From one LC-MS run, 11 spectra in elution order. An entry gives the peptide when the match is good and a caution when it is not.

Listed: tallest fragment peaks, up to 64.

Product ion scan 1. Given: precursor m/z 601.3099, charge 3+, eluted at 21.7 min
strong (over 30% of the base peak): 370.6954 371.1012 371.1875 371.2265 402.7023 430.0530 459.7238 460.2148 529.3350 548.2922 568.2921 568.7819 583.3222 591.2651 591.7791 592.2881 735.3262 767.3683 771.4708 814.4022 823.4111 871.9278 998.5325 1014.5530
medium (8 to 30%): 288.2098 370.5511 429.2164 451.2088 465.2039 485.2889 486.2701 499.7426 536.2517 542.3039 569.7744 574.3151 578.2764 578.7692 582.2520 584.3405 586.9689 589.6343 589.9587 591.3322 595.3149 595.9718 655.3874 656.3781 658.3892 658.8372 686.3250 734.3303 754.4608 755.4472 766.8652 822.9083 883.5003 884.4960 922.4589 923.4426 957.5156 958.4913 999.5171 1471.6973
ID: RLSQ(deam)IGVENTEENRR
Assignment confidence: 85%
Other possibilities: RLSQIGVEN(deam)TEENRR 10%
Monoisotopic mass: 1800.9078 Da
Precursor error: +0.0 ppm
Stretches of unproven order: S3-Q4, I5-G6, T10-E11, E12-N13
Identified fragments, taking the likeliest candidate: 574.3151 -> y4, 402.7023 -> y6^2+, 459.7238 -> y7^2+, 658.8372 -> y11^2+, 766.8652 -> y13^2+, 823.4111 -> y14^2+, 486.2701 -> b4, 656.3781 -> b6, 755.4472 -> b7, 884.4960 -> b8, 998.5325 -> b9, 1471.6973 -> b13, 814.4022 -> b14^2+, 686.3250 -> y5-NH3, 451.2088 -> y7-NH3^2+, 595.3149 -> precursor-H2O^3+, 767.3683 -> y13^2+ isotope

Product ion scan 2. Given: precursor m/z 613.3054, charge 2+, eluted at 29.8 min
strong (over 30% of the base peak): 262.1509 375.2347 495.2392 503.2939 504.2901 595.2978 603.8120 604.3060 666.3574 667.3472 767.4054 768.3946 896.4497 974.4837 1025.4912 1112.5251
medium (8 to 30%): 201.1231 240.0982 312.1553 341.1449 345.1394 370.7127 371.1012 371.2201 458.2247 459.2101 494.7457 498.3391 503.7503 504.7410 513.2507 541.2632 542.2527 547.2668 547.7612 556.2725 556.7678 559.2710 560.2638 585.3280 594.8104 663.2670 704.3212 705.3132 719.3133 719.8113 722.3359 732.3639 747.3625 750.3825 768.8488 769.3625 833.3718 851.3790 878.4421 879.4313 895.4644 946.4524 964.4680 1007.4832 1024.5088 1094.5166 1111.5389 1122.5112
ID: ISEQ(deam)TYQLSR
Assignment confidence: 65%
Other possibilities: ISEQTYQ(deam)LSR 25%
Identified fragments, taking the likeliest candidate: 262.1509 -> y2, 375.2347 -> y3, 503.2939 -> y4, 666.3574 -> y5, 767.4054 -> y6, 896.4497 -> y7, 1025.4912 -> y8, 513.2507 -> y8^2+, 1112.5251 -> y9, 556.7678 -> y9^2+, 201.1231 -> b2, 459.2101 -> b4, 560.2638 -> b5, 851.3790 -> b7, 964.4680 -> b8, 750.3825 -> y6-NH3, 878.4421 -> y7-H2O, 879.4313 -> y7-NH3, 1007.4832 -> y8-H2O, 504.7410 -> y8-NH3^2+, 1094.5166 -> y9-H2O, 547.7612 -> y9-H2O^2+, 312.1553 -> b3-H2O, 542.2527 -> b5-H2O, 705.3132 -> b6-H2O, 833.3718 -> b7-H2O, 946.4524 -> b8-H2O, 604.3060 -> precursor-H2O^2+

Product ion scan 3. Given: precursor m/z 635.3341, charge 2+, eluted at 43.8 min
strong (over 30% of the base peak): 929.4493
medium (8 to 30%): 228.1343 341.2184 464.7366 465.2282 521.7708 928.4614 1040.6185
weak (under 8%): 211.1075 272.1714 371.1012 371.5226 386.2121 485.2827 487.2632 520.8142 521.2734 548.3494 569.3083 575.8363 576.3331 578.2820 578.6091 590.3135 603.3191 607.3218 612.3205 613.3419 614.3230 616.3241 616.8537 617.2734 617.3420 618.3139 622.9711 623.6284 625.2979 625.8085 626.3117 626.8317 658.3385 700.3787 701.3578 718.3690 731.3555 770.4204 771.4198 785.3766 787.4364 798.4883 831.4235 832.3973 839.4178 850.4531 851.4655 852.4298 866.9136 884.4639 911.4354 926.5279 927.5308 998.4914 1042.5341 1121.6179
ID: LNIPMSQ(deam)VNPR
Assignment confidence: 98%
Other possibilities: none found
Monoisotopic mass: 1268.6547 Da
Precursor error: -0.8 ppm
Stretches of unproven order: L1-N2, P10-R11
Identified fragments: 272.1714 -> y2, 386.2121 -> y3, 485.2827 -> y4, 614.3230 -> y5, 701.3578 -> y6, 832.3973 -> y7, 929.4493 -> y8, 465.2282 -> y8^2+, 1042.5341 -> y9, 521.7708 -> y9^2+, 228.1343 -> b2, 341.2184 -> b3, 569.3083 -> b5, 998.4914 -> b9, 911.4354 -> y8-H2O, 211.1075 -> b2-NH3

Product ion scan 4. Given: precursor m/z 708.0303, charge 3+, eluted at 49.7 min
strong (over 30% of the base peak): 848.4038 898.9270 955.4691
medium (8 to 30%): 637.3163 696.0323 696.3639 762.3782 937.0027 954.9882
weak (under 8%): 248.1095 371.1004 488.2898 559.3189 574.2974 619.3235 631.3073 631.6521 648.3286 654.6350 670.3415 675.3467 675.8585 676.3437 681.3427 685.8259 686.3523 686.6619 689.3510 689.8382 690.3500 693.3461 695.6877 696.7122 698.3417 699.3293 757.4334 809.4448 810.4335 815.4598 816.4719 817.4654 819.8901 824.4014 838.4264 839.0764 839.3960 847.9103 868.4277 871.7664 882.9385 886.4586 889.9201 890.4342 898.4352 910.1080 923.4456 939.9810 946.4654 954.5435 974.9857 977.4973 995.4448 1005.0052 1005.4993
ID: IVITGDGDIDHDQALAQ(deam)AIR
Assignment confidence: 85%
Other possibilities: none found
Monoisotopic mass: 2121.0702 Da
Precursor error: -0.5 ppm
Stretches of unproven order: G7-L15, Q17-R20
Identified fragments: 488.2898 -> y4, 559.3189 -> y5, 762.3782 -> y14^2+, 819.8901 -> y15^2+, 848.4038 -> y16^2+, 898.9270 -> y17^2+, 955.4691 -> y18^2+, 637.3163 -> y18^3+, 1005.0052 -> y19^2+, 670.3415 -> y19^3+, 839.3960 -> y16-H2O^2+, 889.9201 -> y17-H2O^2+, 946.4654 -> y18-H2O^2+, 1005.4993 -> y19^2+ isotope

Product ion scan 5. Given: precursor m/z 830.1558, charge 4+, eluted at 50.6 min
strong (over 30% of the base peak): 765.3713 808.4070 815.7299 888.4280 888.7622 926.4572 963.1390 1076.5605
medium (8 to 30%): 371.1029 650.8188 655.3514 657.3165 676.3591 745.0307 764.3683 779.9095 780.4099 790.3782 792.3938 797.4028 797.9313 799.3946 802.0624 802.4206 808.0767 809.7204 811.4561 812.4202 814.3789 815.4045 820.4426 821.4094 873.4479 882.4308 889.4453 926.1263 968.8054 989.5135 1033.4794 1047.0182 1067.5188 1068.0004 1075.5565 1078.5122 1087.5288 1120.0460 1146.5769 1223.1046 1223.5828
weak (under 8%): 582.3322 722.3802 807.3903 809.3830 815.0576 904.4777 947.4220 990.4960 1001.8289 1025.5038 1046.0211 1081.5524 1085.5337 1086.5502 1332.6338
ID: no reliable match

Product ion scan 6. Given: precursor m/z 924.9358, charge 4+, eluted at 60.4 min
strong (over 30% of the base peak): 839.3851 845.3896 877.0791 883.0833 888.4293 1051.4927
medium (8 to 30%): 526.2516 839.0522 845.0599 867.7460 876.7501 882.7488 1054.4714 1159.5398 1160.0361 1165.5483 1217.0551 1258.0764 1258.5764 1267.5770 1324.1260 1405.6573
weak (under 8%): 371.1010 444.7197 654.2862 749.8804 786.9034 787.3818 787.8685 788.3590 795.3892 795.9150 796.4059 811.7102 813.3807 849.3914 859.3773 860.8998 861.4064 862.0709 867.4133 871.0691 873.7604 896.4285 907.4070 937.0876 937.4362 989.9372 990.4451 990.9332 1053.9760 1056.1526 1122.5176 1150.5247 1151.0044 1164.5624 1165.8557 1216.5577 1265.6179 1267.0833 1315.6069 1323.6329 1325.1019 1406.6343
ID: YGHGVSEEDKGFGPIFEEQ(deam)PINTIYPEESLEGK
Assignment confidence: 40%
Other possibilities: YGHGVSEEDKGFGPIFEEQPIN(deam)TIYPEESLEGK 5%
Identified fragments, taking the likeliest candidate: 888.4293 -> y8, 444.7197 -> y8^2+, 1051.4927 -> y9, 526.2516 -> y9^2+, 1164.5624 -> y10, 1265.6179 -> y11, 787.3818 -> b15^2+, 860.8998 -> b16^2+, 989.9372 -> b18^2+, 1054.4714 -> b19^2+, 1159.5398 -> b21^2+, 1216.5577 -> b22^2+, 1267.0833 -> b23^2+, 845.0599 -> b23^3+, 1323.6329 -> b24^2+, 882.7488 -> b24^3+, 937.0876 -> b25^3+, 786.9034 -> y14-NH3^2+, 1053.9760 -> y18-NH3^2+, 1150.5247 -> b21-H2O^2+, 1151.0044 -> b21-NH3^2+, 1258.0764 -> b23-H2O^2+, 1258.5764 -> b23-NH3^2+, 861.4064 -> b16^2+ isotope, 883.0833 -> b24^3+ isotope, 990.4451 -> b18^2+ isotope, 1160.0361 -> b21^2+ isotope, 1217.0551 -> b22^2+ isotope, 1267.5770 -> b23^2+ isotope, 1324.1260 -> b24^2+ isotope

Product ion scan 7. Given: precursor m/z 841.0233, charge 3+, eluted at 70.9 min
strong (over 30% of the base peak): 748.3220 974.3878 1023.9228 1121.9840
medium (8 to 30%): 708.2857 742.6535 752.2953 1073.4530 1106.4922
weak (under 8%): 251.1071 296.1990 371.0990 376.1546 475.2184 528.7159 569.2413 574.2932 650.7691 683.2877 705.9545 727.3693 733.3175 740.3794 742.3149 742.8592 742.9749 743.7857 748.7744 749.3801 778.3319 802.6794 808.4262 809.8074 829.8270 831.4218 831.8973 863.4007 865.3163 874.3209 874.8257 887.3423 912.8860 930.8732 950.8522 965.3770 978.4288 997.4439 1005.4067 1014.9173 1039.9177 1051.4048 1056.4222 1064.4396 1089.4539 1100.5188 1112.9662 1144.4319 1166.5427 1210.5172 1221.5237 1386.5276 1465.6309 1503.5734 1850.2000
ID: DYPVVSIEDPFDQDDWAAWSK with a calcium ion in place of two protons (+37.947 Da) (unlocalised)
Assignment confidence: 90%
Other possibilities: none found
Identified fragments: 863.4007 -> y7, 978.4288 -> y8, 1106.4922 -> y9, 1221.5237 -> y10, 1465.6309 -> y12, 733.3175 -> y12^2+, 809.8074 -> y13^2+, 874.3209 -> y14^2+, 930.8732 -> y15^2+, 974.3878 -> y16^2+, 1023.9228 -> y17^2+, 1073.4530 -> y18^2+, 1121.9840 -> y19^2+, 748.3220 -> y19^3+, 802.6794 -> y20^3+, 376.1546 -> b3, 475.2184 -> b4, 574.2932 -> b5, 1056.4222 -> b9, 1089.4539 -> y9-NH3, 865.3163 -> y14-H2O^2+, 965.3770 -> y16-H2O^2+, 1014.9173 -> y17-H2O^2+, 1064.4396 -> y18-H2O^2+, 1112.9662 -> y19-H2O^2+, 251.1071 -> a2, 296.1990 -> int(PVV), 874.8257 -> y14^2+ isotope

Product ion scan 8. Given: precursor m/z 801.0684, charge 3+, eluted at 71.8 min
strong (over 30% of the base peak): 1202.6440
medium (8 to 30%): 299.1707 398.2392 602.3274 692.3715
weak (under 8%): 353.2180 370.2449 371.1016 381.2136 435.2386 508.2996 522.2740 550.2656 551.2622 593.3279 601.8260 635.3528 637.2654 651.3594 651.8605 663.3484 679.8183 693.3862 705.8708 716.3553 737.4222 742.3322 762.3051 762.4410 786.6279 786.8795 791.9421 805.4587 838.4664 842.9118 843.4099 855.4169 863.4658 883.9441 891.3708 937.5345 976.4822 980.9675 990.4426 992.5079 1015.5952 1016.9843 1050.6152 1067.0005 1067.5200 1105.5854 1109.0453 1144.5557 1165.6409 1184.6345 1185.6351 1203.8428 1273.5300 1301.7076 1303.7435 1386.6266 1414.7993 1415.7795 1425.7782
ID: IANDN(deam)SLN(deam)HEYLPILGLAEFR
Assignment confidence: 65%
Other possibilities: IAN(deam)DNSLN(deam)HEYLPILGLAEFR 5%; IAN(deam)DN(deam)SLNHEYLPILGLAEFR 5%
Identified fragments, taking the likeliest candidate: 522.2740 -> y4, 635.3528 -> y5, 692.3715 -> y6, 805.4587 -> y7, 1015.5952 -> y9, 508.2996 -> y9^2+, 1109.0453 -> y19^2+, 1144.5557 -> y20^2+, 299.1707 -> b3, 1273.5300 -> b11, 637.2654 -> b11^2+, 1386.6266 -> b12, 742.3322 -> b13^2+, 855.4169 -> b15^2+, 883.9441 -> b16^2+

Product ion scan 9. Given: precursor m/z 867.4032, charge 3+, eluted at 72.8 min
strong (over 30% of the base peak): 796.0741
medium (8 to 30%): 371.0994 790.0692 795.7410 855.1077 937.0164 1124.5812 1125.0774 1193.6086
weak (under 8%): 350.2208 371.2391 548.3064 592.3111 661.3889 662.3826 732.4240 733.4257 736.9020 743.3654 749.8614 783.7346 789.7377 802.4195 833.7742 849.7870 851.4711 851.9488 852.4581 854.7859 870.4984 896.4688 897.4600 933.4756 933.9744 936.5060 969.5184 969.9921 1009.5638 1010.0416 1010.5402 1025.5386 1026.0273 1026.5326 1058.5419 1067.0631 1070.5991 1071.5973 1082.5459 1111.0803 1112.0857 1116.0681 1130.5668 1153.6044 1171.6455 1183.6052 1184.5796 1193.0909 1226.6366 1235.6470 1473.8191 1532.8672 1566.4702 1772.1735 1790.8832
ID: MGPGIDRLGGAGMERMGAGLGHGMDR isolated at M+1
Assignment confidence: 60%
Other possibilities: YDHSEATGSSSWDIQNSFRREK 5%
Identified fragments, taking the likeliest candidate: 897.4600 -> b9, 1025.5386 -> b11, 1082.5459 -> b12, 749.8614 -> b15^2+

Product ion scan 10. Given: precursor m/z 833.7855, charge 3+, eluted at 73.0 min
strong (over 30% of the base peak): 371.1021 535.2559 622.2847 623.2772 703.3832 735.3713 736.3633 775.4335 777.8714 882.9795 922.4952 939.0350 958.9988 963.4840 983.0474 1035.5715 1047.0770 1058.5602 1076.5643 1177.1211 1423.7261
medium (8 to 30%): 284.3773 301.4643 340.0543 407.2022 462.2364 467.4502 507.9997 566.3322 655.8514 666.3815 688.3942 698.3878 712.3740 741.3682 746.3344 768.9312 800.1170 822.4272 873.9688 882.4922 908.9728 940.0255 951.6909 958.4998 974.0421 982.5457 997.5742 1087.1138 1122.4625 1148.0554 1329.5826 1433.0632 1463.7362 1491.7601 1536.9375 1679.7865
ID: VGNLTVVGKEPESILQ(deam)VLSQMEK
Assignment confidence: 95%
Other possibilities: none found
Monoisotopic mass: 2498.3302 Da
Precursor error: +1.8 ppm
Stretches of unproven order: V1-L4, T5-V6, G8-E10, P11-S13, Q16-V17, M21-E22
Identified fragments: 407.2022 -> y3, 535.2559 -> y4, 622.2847 -> y5, 735.3713 -> y6, 963.4840 -> y8, 1076.5643 -> y9, 908.9728 -> y16^2+, 958.4998 -> y17^2+, 1058.5602 -> y19^2+, 997.5742 -> b10, 655.8514 -> b13^2+, 768.9312 -> b15^2+, 882.9795 -> b17^2+, 983.0474 -> b19^2+, 1047.0770 -> b20^2+, 1177.1211 -> b22^2+, 566.3322 -> b6-H2O, 666.3815 -> b7-NH3, 703.3832 -> b14-H2O^2+, 974.0421 -> b19-H2O^2+, 958.9988 -> y17^2+ isotope

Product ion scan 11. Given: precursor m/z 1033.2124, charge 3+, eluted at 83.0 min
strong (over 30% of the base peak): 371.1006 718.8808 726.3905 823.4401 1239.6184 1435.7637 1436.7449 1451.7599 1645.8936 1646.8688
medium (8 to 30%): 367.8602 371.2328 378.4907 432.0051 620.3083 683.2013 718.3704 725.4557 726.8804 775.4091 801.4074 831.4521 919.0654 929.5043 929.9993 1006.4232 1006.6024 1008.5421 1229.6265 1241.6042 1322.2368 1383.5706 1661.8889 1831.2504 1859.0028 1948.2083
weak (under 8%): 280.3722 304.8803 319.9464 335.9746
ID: YAHLVDVGQVGVNVPIPVPLPMFSFTGSR isolated at M+1
Assignment confidence: 60%
Other possibilities: none found
Identified fragments: 1239.6184 -> y11, 620.3083 -> y11^2+, 1435.7637 -> y13, 718.3704 -> y13^2+, 1645.8936 -> y15, 823.4401 -> y15^2+, 1859.0028 -> y17, 929.9993 -> y17^2+, 1451.7599 -> b14, 726.3905 -> b14^2+, 1661.8889 -> b16, 831.4521 -> b16^2+, 929.5043 -> b18^2+

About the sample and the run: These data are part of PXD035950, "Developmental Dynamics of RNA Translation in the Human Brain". The specimen is from Homo sapiens. Recorded for this sample: material: cerebral cortex; time: adult. Digested with trypsin. Measured on LTQ Orbitrap Velos (CID).